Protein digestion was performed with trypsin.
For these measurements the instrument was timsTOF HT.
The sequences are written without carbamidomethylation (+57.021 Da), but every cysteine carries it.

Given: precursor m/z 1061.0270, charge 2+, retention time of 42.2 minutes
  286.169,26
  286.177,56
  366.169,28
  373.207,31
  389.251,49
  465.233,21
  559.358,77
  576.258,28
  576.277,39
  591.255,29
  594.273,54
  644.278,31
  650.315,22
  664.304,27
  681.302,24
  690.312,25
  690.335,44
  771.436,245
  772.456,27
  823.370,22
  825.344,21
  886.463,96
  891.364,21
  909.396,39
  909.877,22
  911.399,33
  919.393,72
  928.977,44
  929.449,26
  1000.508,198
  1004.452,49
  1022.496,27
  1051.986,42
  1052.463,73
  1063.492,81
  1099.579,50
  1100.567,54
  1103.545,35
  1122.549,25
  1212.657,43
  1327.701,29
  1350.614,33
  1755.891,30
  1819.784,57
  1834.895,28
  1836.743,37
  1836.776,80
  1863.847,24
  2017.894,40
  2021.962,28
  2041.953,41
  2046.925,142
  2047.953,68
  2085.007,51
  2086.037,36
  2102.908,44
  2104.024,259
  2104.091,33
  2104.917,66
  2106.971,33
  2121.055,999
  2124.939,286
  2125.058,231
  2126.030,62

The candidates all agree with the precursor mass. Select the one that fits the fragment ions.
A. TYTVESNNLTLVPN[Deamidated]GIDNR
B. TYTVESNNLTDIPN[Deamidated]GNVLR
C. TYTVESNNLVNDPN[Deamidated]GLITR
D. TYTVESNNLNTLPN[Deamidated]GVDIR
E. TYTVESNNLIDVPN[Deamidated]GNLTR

C: TYTVESNNLVNDPN[Deamidated]GLITR.

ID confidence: 0.98
Matched peaks: 366.169 (b3); 389.251 (y3); 465.233 (b4); 559.358 (y5); 576.258 (b5-H2O); 594.273 (b5); 681.302 (b6); 771.436 (y7); 886.463 (y8); 909.396 (b8); 928.977 (y17^2); 1000.508 (y9); 1004.452 (b9-H2O); 1022.496 (b9); 1099.579 (y10); 1103.545 (b10-H2O); 1212.657 (y11); 1350.614 (b12); 1755.891 (y16); 2121.055 (parent)